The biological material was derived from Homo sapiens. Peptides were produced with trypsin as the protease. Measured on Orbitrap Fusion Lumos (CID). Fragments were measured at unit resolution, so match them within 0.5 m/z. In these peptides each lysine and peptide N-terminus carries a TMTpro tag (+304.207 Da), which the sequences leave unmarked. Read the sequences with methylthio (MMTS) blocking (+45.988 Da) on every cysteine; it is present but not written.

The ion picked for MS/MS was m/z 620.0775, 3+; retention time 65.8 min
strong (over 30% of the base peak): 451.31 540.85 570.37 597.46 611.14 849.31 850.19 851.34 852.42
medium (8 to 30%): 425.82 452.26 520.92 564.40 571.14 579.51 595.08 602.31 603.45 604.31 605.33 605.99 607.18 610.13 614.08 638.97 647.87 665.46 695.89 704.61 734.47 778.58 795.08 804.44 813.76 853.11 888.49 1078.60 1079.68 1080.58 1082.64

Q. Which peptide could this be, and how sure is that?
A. {"KITELTLK": "99%"}

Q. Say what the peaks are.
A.
425.82 → b2^2+
451.31 → y1
452.26 → y1 13C
540.85 → b4^2+
564.40 → y2
597.46 → b5^2+
614.08 → precursor-18^3+
638.97 → b6-18^2+
647.87 → b6^2+
665.46 → y3
704.61 → b7^2+
778.58 → y4

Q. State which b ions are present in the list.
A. b2, b4, b5, b6 and b7.

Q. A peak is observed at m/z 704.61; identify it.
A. m/z 704.61 = b7^2+; the first 7 residues (KITELTL), charge 2+.

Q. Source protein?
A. Uveal autoantigen with coiled-coil domains and ankyrin repeats (UACA, Q9BZF9), residues 704 to 711.

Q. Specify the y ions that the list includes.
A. y1, y2, y3 and y4.